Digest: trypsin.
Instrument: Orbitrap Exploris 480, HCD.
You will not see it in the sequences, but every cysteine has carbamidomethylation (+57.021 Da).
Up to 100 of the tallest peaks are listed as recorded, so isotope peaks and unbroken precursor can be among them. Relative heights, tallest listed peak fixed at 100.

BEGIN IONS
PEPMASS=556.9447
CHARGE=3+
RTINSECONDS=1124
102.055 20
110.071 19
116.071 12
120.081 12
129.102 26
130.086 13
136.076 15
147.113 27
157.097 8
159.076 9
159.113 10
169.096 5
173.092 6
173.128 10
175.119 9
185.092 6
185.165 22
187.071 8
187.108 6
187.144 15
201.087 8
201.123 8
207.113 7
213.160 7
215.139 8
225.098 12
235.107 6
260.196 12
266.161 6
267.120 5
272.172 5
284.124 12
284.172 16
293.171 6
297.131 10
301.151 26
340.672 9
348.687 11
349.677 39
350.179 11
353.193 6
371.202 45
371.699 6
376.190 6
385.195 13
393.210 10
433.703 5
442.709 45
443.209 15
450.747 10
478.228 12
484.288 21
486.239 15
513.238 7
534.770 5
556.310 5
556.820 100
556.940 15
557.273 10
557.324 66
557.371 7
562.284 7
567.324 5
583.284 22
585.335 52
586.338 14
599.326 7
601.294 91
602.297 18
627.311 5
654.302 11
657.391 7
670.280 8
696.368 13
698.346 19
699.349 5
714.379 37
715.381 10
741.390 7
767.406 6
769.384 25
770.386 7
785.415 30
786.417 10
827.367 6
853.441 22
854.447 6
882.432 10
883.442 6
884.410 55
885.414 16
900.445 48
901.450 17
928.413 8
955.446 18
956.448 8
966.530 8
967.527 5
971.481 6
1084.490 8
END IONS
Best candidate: TLRDDPADAETISHK
Chance of being right: 0.99
Theoretical neutral mass: 1667.8115 Da
Precursor mass error: +0.5 ppm
Bonds covered: 11 of 14
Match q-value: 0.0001
Source protein: Proline--tRNA ligase (proS, A0A8F6EWU6)
Organism: Streptomyces albidoflavus
Observed mass: 1667.812 Da
Order not shown by the fragments: T1-L2, R3-D5
Labelled peaks:
  102.055 imm(E)
  110.071 imm(H)
  129.102 y1-H2O
  130.086 y1-NH3
  147.113 y1
  159.076 int AD-CO
  169.096 int PA
  173.092 int AE-CO
  173.128 int IS-CO
  187.071 int AD
  187.144 a2
  201.087 int AE
  201.123 int IS
  215.139 b2
  225.098 int SH
  266.161 y2-H2O
  284.124 int DPA
  284.172 y2
  293.171 y5++
  301.151 b5++
  340.672 b6-H2O++
  348.687 y6-H2O++
  349.677 b6++
  350.179 b6++ 13C
  353.193 y3-H2O
  371.202 y3
  376.190 b7-H2O++
  385.195 b7++
  393.210 y7++
  433.703 b8-H2O++
  442.709 b8++
  443.209 b8++ 13C
  478.228 b9++
  484.288 y4
  486.239 y9++
  534.770 y10++
  567.324 y5-H2O
  583.284 b5-H2O
  585.335 y5
  586.338 y5 13C
  601.294 b5
  602.297 b5 13C
  696.368 y6-H2O
  698.346 b6
  699.349 b6 13C
  714.379 y6
  715.381 y6 13C
  741.390 a7
  767.406 y7-H2O
  769.384 b7
  770.386 b7 13C
  785.415 y7
  786.417 y7 13C
  882.432 y8-H2O
  883.442 y8-H2O 13C
  884.410 b8
  885.414 b8 13C
  900.445 y8
  901.450 y8 13C
  955.446 b9
  956.448 b9 13C
  971.481 y9
  1084.490 b10